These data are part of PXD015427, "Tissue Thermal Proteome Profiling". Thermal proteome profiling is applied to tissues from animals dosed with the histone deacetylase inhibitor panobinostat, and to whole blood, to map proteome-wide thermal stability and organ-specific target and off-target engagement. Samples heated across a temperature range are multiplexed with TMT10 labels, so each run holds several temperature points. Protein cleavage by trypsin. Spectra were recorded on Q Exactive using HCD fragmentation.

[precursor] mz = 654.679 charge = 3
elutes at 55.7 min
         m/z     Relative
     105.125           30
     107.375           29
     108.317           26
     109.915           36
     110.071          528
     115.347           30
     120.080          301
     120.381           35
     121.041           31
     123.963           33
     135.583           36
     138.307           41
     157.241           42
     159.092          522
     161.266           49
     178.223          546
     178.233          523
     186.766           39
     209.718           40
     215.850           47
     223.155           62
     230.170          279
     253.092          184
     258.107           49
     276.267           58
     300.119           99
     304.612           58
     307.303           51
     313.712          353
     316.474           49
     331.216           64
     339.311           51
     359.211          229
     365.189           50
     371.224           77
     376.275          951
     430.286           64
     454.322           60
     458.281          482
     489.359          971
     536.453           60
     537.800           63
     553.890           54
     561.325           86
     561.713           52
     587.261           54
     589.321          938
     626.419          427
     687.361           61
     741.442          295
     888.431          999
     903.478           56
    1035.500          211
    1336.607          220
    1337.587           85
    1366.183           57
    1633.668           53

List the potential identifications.
[TMT6plex]-EVMPSDFWDHLK[TMT6plex]
Posterior probability: 0.99

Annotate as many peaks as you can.
376.275 [y1], 489.359 [y2], 626.419 [y3], 313.712 [y3++], 741.442 [y4], 371.224 [y4++], 537.800 [y6++], 687.361 [y9++], 359.211 [b1], 458.281 [b2], 589.321 [b3], 888.431 [b6], 1035.500 [b7], 1336.607 [b9], 331.216 [a1], 430.286 [a2], 561.325 [a3], 253.092 [internal DH], 300.119 [internal PSD], 110.071 [imm H], 120.080 [imm F], 159.092 [imm W], 230.170 [intact tag]

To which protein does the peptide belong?
T-complex protein 11 homolog (Tcp11, Q5XI00), residues 150 to 161.